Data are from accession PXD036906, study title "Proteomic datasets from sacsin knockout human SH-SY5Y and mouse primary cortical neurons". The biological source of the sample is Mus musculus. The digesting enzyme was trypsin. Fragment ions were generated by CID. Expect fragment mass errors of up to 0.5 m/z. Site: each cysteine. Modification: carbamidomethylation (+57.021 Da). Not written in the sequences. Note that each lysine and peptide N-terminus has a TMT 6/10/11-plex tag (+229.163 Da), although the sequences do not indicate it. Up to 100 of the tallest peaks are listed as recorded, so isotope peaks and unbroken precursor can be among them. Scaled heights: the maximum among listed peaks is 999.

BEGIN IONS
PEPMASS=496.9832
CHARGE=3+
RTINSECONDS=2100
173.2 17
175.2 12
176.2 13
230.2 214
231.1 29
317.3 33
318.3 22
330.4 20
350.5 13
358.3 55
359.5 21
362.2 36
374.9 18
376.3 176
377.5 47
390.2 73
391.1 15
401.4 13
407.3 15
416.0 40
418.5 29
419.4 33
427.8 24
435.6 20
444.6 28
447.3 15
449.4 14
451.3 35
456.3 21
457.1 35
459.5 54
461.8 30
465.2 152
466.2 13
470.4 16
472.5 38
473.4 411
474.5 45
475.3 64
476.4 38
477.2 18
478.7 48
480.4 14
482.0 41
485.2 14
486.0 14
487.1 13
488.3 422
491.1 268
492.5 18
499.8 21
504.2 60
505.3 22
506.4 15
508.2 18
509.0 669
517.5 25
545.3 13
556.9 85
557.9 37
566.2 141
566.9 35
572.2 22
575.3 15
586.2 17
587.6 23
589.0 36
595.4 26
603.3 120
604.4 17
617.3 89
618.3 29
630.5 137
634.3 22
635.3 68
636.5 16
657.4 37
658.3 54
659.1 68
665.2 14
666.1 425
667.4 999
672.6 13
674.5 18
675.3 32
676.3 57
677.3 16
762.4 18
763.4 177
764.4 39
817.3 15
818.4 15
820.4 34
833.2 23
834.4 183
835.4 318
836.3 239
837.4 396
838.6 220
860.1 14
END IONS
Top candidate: QDVSKPK
Certainty: 0.99
Competing matches: nothing close
Mods: only the fixed ones; Chemical formula: C58[13C]12H120N13[15N]3O18; Error: -0.2 ppm; Intensity explained: 23%; Bond coverage: 4 of 6; Source protein: Lipid droplet-associated hydrolase (Ldah, Q8BVA5); Residues: 38-44; Residues whose order the peaks leave open: D2-V3, S4-K5
Fragment annotation: 376.3 y1, 377.5 y1 iso1, 459.5 y4++, 473.4 y2, 474.5 y2 iso1, 491.1 prec-H2O+++, 509.0 y5++ or b5++, 566.2 y6++, 572.2 b3